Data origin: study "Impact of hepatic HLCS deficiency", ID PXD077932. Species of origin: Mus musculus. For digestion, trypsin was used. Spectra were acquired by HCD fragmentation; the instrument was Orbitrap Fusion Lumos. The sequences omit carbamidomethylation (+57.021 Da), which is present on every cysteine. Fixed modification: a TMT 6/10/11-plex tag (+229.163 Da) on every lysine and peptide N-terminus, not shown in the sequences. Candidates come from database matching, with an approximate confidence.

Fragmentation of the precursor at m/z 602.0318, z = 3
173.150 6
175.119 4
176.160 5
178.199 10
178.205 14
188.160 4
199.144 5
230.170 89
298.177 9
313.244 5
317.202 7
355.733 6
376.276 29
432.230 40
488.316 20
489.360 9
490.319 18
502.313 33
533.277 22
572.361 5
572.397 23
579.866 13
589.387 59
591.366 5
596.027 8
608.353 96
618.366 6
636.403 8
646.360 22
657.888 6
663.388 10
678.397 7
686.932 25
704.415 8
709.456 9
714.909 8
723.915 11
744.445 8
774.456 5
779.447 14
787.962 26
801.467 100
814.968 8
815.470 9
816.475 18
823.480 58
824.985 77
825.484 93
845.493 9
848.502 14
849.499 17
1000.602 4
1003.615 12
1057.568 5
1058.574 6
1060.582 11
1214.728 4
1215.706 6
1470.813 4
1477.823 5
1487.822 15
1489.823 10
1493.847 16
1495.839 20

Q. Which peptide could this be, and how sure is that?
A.
1) SDTIKPDVNK [very strong, 99%]

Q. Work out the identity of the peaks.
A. y1 = 376.276 | y2 = 490.319 | y3 = 589.387 | y4 = 704.415 | y5 = 801.467 | y6^2+ = 579.866 | y7^2+ = 636.403 | y8^2+ = 686.932 | y9^2+ = 744.445 | b1 = 317.202 | b2 = 432.230 | b3 = 533.277 | b4 = 646.360 | b5 = 1003.615 | b5^2+ = 502.313 | b7 = 1215.706 | b7^2+ = 608.353 | b8^2+ = 657.888 | b9^2+ = 714.909 | y3-NH3 = 572.361 | a4 = 618.366 | precursor-H2O^3+ = 596.027 | int TIK = 572.397 | intact tag = 230.170

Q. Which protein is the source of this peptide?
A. Peroxiredoxin-1 (Prdx1, P35700), residues 181 to 190.

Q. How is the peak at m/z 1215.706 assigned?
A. The ion b7 accounts for m/z 1215.706: the first 7 residues (SDTIKPD), charge 1+.

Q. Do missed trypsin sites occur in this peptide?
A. No.